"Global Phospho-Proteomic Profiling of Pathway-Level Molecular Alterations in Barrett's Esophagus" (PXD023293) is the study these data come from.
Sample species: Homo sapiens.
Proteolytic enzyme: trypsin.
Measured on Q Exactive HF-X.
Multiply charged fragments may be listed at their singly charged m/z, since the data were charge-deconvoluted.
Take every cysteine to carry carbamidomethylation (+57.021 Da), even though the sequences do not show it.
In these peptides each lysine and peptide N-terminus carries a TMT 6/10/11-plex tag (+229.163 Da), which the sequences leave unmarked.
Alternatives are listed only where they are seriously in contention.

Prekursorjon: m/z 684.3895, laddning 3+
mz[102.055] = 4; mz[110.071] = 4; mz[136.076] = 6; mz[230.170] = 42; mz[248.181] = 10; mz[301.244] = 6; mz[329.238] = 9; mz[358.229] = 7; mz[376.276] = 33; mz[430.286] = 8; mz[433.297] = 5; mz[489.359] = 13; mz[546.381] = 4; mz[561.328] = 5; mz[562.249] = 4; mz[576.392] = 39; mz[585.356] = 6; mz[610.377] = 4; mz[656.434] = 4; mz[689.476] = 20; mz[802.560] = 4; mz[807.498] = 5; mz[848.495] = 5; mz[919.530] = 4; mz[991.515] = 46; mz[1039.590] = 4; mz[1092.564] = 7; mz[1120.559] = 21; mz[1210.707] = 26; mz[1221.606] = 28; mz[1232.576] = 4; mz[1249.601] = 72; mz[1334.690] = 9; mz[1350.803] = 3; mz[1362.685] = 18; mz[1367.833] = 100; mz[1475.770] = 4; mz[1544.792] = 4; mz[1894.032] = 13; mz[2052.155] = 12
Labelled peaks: immonium E (102.055), immonium Y (136.076), whole tag (230.170), a1 (301.244), b1 (329.238), y1 (376.276), y2 (489.359), y3 (576.392), y4 (689.476), y5 (802.560), b6 (991.515), a7 (1092.564), b7 (1120.559), a8 (1221.606), b8-NH3 (1232.576), b8 (1249.601), a9 (1334.690), b9 (1362.685), b10 (1475.770), b11-H2O (1544.792)
Ranked matches: {"VRNNYDEEIISLK": 0.99}
Modified residues: only the fixed ones
Elemental formula: C85[13C]8H153N21[15N]2O28
Backbone bonds with an ion: 8 of 12
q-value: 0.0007
Protein's organism: Homo sapiens
Order not shown by the fragments: R2-D6